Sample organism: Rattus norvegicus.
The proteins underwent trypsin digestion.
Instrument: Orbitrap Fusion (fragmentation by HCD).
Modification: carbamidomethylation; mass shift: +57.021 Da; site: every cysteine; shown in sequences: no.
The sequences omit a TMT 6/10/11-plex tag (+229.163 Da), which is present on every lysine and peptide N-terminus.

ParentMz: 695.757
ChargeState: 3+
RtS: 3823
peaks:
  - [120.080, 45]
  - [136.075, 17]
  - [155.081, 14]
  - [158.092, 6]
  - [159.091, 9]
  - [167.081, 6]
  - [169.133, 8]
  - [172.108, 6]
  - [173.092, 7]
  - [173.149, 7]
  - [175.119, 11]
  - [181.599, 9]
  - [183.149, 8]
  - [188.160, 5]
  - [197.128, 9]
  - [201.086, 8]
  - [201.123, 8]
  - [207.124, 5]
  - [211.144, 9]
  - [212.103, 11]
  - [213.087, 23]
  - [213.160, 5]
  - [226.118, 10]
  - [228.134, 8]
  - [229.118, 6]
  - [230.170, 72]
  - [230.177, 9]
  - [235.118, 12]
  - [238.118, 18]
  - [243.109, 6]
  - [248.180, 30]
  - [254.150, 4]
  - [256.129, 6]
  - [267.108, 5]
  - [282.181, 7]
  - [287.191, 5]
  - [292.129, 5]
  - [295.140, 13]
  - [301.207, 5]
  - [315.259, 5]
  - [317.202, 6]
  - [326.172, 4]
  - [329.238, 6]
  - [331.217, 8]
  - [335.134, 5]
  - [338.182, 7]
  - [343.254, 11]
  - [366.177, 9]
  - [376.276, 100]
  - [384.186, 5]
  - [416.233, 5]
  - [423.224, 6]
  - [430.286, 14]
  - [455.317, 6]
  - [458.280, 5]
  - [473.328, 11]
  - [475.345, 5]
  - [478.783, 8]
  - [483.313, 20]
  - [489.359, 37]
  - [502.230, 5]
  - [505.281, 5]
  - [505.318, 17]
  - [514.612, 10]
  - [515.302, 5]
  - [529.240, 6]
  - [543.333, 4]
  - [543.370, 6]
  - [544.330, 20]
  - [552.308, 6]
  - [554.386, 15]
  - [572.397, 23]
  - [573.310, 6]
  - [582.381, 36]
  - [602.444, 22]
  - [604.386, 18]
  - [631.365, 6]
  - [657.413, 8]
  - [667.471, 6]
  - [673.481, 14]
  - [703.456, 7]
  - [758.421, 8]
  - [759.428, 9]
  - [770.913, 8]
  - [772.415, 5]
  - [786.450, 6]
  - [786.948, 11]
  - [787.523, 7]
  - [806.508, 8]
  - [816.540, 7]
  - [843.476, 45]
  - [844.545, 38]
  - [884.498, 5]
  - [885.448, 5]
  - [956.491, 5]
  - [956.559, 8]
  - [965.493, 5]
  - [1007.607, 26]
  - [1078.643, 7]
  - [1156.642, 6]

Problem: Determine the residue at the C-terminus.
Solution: The residue is lysine (K).

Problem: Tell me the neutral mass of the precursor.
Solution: Taking the proton mass 1.00728 off the m/z and then multiplying by 3 gives 2084.249 Da.

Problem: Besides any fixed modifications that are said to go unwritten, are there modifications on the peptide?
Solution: No, nothing to report.

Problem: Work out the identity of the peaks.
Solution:
ion	m/z
y1	376.276
whole tag	230.170
b6	843.476
y3	604.386
y2	505.318
b2	430.286
b4	657.413
b7	956.559
y4	703.456
y5	816.540
b9	1156.642
b1	317.202
b3	543.370

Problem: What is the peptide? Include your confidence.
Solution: SILNADIAELLVVEK
Assignment confidence: 99%